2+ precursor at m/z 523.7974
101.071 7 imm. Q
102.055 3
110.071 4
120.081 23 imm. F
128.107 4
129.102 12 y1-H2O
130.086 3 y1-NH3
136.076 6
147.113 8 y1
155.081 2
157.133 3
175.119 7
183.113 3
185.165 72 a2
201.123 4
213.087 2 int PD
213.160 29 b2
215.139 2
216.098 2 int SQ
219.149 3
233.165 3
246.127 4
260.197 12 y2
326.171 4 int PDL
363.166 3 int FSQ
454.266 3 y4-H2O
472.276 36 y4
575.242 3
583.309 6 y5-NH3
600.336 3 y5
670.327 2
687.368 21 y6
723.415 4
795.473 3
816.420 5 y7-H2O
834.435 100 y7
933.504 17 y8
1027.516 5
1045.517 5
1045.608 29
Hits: {"IVFSQPDLK": 0.99}
Molecular formula: C49H79N11O14
Calculated mass: 1045.5808 Da
Precursor mass error: -0.5 ppm
Matched intensity: 79%
Measured neutral mass: 1045.580 Da
Residues the ladder does not order: P6-D7

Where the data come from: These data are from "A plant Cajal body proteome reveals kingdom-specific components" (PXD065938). The sample originates from Nicotiana benthamiana. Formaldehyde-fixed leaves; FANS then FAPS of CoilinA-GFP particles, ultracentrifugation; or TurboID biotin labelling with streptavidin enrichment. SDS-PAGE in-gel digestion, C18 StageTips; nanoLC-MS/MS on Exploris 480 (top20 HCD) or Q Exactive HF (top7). Experimental condition: material: leaf nuclear fractions and isolated Cajal bodies; extract: fluorescence-activated sorted nuclei and particles, crosslink reversed; method: label-free, Orbitrap Exploris 480, top20 HCD; pooled peak list. Digestion was done with trypsin. Fragment peaks have been charge-reduced to 1+ wherever their charge could be determined.